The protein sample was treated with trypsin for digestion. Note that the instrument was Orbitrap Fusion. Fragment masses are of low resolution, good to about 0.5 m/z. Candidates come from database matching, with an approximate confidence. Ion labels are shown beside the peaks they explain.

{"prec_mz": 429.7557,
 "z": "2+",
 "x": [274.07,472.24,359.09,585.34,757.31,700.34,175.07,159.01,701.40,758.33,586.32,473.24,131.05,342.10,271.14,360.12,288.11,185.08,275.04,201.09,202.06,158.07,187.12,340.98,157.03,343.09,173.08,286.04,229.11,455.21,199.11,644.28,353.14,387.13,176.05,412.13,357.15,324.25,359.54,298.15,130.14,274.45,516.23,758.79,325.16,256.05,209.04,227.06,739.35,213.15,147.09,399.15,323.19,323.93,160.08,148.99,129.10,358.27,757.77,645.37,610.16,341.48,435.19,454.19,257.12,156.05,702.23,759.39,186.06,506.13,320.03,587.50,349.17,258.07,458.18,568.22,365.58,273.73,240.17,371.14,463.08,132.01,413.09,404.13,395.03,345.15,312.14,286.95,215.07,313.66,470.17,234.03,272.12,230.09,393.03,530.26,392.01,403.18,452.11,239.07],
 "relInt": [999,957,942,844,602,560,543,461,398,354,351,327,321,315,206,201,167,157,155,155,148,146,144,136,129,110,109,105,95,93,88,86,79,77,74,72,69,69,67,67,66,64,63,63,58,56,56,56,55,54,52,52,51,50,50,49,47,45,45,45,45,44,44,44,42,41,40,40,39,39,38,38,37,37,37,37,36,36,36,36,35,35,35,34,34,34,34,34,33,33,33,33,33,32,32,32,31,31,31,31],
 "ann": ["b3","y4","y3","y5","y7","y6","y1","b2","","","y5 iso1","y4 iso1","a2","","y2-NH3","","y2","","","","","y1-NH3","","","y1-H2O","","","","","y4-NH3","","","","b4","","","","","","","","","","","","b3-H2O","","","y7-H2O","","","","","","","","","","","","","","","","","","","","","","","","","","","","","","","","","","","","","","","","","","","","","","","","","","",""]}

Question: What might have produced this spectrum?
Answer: TGDLIAIR (almost certain, 99%)

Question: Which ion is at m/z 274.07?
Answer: The peak at m/z 274.07 belongs to b3, i.e. the first 3 residues (TGD), charge 1+.

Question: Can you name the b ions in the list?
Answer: b2, b3 and b4.

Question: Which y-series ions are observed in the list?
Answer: y1, y2, y3, y4, y5, y6 and y7.

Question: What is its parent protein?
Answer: RNA-binding S4 (Tery_4198, Q10X22), residues 226 to 233.